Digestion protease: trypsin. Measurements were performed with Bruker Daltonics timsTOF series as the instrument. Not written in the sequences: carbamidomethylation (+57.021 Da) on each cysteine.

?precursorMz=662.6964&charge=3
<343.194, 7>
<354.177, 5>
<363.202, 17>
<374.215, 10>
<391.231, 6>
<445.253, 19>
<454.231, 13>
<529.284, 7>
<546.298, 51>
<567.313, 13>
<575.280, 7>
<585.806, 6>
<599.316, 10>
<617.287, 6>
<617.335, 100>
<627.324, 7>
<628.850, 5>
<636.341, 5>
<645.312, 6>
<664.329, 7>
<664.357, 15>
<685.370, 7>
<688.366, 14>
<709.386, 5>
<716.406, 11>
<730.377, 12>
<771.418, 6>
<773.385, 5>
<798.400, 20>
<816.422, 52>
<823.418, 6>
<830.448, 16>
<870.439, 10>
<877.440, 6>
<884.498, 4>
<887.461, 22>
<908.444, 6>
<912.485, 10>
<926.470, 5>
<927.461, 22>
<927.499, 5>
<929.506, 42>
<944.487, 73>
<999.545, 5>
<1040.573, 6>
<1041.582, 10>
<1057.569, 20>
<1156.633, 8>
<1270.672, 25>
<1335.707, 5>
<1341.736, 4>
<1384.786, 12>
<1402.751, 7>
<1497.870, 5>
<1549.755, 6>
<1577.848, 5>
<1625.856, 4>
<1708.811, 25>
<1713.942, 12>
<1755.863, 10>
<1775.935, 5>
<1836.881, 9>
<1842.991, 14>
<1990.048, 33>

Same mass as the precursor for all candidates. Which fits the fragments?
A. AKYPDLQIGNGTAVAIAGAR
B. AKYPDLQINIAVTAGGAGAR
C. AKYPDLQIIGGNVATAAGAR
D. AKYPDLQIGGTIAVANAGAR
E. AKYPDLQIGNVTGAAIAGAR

AKYPDLQIIGGNVATAAGAR, labeled C.

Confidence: 0.99
Ion assignments: 343.194: int. VATA, 363.202: b3, 374.215: y4, 445.253: y5, 454.231: int. PDLQ, 529.284: y12++, 546.298: y6, 567.313: int. PDLQI, 575.280: b5, 599.316: y7-H2O, 617.335: y7, 627.324: b12-NH3++, 685.370: b13++, 688.366: b6, 716.406: y8, 771.418: b15++, 798.400: b7-H2O, 816.422: b7, 830.448: y9, 870.439: y10-NH3, 887.461: y10, 912.485: b8-NH3, 926.470: y11-H2O, 927.461: y11-NH3, 929.506: b8, 944.487: y11, 1057.569: y12, 1156.633: b11, 1270.672: b12